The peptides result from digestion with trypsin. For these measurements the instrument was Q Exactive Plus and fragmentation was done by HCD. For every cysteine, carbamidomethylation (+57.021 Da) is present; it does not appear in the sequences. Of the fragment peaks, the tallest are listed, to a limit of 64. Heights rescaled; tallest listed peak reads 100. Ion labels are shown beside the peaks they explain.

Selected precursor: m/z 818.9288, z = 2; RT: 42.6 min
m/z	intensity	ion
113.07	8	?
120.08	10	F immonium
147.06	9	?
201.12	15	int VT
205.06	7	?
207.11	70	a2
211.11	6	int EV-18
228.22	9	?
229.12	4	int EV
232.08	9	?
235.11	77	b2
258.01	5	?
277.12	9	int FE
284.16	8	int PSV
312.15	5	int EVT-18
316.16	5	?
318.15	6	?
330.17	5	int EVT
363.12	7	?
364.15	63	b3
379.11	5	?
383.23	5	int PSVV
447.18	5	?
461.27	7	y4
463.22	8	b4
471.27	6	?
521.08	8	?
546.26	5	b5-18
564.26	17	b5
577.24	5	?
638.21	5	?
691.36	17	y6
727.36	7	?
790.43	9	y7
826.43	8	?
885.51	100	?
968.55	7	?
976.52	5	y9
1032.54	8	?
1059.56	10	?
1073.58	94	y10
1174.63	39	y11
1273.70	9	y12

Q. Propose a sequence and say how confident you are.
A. SFEVTPSVVTENVTK
Assignment confidence: 99%